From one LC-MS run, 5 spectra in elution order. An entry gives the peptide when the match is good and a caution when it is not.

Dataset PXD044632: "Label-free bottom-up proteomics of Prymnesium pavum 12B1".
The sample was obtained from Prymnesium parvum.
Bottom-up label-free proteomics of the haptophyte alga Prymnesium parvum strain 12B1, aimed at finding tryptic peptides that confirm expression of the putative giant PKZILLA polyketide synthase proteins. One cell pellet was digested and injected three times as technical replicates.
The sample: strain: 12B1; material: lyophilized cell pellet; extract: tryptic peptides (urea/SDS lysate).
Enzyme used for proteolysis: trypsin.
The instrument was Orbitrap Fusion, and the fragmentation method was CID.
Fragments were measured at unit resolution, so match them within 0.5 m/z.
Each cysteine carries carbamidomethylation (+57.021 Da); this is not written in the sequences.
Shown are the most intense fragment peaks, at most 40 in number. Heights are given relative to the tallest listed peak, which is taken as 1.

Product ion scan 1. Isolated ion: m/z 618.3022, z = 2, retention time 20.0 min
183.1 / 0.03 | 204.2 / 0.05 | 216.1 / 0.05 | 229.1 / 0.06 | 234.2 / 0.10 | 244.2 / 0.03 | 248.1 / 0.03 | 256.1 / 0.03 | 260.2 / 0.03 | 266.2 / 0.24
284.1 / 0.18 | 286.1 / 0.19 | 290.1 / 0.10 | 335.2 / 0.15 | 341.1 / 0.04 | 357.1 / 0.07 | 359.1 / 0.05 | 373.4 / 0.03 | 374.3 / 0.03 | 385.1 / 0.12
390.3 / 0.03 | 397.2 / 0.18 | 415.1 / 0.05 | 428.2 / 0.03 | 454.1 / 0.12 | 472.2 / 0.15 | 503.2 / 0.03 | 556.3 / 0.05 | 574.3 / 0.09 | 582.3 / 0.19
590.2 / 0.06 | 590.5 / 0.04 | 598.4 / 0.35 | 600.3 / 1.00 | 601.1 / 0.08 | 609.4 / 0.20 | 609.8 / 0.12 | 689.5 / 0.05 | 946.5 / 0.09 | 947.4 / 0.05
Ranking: {"TMNTVVGKDDR": "toss-up"}
Peak assignments:
y2	290.1
y5	590.2
precursor-18^2	609.4
y6	689.5
b9	946.5
b9 13C	947.4

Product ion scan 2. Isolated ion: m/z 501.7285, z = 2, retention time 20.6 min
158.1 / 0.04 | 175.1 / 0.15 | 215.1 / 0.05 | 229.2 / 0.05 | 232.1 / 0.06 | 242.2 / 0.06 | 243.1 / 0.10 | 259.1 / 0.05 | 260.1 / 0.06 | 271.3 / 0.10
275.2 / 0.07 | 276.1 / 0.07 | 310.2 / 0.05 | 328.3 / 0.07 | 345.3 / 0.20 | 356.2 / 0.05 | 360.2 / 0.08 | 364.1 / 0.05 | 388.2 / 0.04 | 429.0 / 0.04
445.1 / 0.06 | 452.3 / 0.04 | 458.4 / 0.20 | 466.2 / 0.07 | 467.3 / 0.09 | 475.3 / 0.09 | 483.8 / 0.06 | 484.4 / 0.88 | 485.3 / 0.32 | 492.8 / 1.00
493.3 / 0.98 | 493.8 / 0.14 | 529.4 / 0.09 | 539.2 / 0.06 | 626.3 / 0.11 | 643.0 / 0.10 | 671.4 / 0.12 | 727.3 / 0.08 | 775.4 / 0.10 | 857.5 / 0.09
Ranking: {"QFTSSSSMK": "likely"}
Peak assignments:
b2-17	259.1
y2-18	260.1
b2	276.1
b3-17	360.2
y7^2	364.1
y4	452.3
precursor-18^2	492.8
y5	539.2
y6	626.3
y7	727.3

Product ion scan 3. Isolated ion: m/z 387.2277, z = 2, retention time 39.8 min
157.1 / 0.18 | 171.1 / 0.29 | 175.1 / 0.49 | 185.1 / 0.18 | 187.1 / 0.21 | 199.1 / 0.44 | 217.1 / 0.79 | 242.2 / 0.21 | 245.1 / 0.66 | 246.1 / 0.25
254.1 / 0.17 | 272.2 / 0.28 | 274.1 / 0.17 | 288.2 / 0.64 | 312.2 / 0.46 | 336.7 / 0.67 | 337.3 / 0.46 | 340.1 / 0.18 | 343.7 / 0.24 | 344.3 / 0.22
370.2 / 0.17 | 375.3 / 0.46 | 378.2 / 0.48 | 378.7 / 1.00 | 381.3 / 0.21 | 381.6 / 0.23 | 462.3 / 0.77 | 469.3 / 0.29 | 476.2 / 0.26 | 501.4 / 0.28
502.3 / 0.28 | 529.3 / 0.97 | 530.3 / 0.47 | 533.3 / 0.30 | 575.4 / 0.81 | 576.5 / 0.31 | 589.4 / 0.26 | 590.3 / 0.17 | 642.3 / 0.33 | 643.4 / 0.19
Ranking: {"TPLSSLR": "very likely"}
Peak assignments:
y1-18	157.1
a2	171.1
y1	175.1
b2	199.1
y2	288.2
b3	312.2
y6^2	336.7
y3	375.3
precursor-18^2	378.2
b4-18	381.3
y4	462.3
y5	575.4
y5 13C	576.5

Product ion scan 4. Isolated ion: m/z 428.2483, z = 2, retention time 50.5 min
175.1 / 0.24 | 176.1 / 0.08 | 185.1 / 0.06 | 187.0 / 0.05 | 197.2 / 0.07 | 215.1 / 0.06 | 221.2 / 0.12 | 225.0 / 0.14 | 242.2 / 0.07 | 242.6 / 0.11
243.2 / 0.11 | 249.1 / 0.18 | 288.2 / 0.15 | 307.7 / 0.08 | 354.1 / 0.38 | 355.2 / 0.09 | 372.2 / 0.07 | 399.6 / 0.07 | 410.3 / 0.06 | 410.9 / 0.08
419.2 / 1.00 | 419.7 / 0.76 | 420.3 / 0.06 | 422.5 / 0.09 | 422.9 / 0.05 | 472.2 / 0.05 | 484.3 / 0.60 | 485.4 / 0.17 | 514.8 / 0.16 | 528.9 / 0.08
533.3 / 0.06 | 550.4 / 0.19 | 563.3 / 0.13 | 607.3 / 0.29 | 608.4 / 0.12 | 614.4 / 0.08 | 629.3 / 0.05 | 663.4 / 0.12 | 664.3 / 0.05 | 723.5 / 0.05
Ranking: {"ELEPVLR": "likely"}
Peak assignments:
y1	175.1
a2	215.1
b2-18	225.0
y4^2	242.6
b2	243.2
y2	288.2
b3-18	354.1
b3-18 13C	355.2
b3	372.2
precursor-18^2	419.2
y4	484.3
y4 13C	485.4
b5-18	550.4
b6-18	663.4
b6-18 13C	664.3

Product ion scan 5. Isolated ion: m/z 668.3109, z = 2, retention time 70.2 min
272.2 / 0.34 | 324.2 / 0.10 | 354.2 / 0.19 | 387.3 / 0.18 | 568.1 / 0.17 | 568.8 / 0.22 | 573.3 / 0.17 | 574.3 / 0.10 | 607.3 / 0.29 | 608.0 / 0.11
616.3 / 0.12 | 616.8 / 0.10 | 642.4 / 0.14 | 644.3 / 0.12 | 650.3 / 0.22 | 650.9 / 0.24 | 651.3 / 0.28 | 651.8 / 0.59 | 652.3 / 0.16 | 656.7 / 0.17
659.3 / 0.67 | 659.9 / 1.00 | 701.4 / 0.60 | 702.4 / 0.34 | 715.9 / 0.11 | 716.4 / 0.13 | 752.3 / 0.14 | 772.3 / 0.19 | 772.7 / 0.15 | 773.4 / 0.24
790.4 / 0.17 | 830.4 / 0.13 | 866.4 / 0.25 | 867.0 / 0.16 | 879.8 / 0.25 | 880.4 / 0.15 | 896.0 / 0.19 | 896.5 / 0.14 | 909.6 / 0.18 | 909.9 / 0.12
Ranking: none found